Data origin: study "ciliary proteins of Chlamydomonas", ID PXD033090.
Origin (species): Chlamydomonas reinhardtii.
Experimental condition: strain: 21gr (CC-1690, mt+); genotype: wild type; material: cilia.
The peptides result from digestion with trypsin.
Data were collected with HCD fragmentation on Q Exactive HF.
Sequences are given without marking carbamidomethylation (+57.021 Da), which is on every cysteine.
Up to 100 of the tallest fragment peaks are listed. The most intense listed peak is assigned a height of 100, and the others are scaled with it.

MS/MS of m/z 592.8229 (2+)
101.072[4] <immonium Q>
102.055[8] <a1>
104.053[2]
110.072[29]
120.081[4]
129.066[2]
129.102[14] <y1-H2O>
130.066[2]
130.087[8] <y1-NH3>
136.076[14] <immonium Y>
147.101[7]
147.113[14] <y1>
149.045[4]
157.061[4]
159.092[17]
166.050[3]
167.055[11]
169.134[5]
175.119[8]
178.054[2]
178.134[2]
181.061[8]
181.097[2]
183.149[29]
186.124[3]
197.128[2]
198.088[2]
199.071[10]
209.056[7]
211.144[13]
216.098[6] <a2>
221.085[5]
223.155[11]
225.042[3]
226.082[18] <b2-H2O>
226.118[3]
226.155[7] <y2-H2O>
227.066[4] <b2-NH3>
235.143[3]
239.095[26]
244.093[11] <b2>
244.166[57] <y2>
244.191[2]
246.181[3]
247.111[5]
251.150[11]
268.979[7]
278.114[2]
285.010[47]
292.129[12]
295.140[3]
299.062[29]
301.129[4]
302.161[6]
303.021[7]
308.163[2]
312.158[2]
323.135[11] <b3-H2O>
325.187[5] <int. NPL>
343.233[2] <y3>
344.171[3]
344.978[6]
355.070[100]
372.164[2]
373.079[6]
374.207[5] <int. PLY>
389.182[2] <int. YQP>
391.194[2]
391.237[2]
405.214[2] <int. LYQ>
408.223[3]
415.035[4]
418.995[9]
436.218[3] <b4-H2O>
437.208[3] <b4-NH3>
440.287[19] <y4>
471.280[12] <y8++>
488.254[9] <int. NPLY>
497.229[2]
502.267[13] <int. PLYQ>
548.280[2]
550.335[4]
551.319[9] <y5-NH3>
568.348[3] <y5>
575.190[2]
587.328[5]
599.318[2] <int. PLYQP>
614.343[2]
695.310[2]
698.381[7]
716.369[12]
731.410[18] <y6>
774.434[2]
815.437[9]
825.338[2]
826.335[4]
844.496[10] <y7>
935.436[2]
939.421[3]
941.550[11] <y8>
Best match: ENPLYQPVPK [99%]
Modified residues: none
Mass error: +6.3 ppm
Source protein: Uncharacterized protein (CHLRE_09g389150v5, A0A2K3DDM6)
Organism: Chlamydomonas reinhardtii
Stretches of unproven order: E1-N2